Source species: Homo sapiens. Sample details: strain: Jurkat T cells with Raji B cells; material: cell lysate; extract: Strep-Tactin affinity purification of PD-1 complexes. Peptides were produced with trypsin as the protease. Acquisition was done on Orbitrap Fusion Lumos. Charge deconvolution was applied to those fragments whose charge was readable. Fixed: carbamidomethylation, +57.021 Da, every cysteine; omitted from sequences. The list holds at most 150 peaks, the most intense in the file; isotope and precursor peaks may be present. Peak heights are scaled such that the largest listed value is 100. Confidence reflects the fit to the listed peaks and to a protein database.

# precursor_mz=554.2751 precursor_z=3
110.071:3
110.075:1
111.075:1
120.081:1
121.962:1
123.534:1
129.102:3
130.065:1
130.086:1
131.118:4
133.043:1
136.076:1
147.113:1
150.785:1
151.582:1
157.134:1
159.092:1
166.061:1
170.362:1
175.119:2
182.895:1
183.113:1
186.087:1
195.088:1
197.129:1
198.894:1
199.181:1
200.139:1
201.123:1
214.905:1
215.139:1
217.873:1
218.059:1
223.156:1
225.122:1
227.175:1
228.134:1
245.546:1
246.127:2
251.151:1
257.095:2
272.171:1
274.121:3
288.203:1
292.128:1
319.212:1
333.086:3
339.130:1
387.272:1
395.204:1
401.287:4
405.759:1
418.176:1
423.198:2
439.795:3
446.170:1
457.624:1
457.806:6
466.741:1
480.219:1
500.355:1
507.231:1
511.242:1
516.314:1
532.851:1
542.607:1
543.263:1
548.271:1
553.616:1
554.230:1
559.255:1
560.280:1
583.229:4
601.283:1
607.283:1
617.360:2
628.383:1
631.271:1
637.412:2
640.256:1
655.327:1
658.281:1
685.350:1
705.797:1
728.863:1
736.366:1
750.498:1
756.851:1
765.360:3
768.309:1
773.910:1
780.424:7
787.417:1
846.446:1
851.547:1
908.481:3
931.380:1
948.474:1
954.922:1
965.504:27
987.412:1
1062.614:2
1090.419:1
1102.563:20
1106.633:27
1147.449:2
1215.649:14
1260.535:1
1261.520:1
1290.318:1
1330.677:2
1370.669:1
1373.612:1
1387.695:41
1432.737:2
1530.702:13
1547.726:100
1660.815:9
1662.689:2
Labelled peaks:
| m/z | ion |
|---|---|
| 175.119 | y1 +R |
| 288.203 | y2 +L |
| 401.287 | y3 +L |
| 516.314 | y4 +D |
| 617.360 | y5 +T |
| 780.424 | y6 +Y |
| 908.481 | y7 +Q |
| 965.504 | y8 +G |
| 1102.563 | y9 +H |
| 1215.649 | y10 +I |
| 1330.677 | y11 +D |
| 1387.695 | y12 +G |
| 1547.726 | y13 +C |
| 274.121 | b2 +IC |
| 446.170 | b4 +GD |
| 559.255 | b5 +I |
| 1260.535 | b11 |
| 1373.612 | b12 +L |
| 948.474 | y8-17 |
| 1370.669 | y12-17 |
| 685.350 | y12-18^2 |
| 1530.702 | y13-17 |
| 765.360 | y13-18^2 |
| 246.127 | a2 |
| 418.176 | a4 |
| 548.271 | prec-18^3 |
| 1660.815 | prec |
| 186.087 | internal-GQ |
| 195.088 | internal-HG |
| 199.181 | internal-LL-28 |
| 218.059 | internal-CG |
| 223.156 | internal-IH-28 |
| 227.175 | internal-LL |
| 251.151 | internal-IH |
| 292.128 | internal-QY |
| 333.086 | internal-CGD |
| 423.198 | internal-GDIH |
| 110.071 | Imm-H |
| 133.043 | Imm-C(cam) |
| 136.076 | Imm-Y |
| 111.075 | Imm-H iso1 |
Best candidate: ICGDIHGQYTDLLR (0.99)
PTMs: only the fixed ones; Theoretical neutral mass: 1659.8039 Da; Error: -0.3 ppm; Explained intensity: 76%; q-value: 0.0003; Protein's organism: Homo sapiens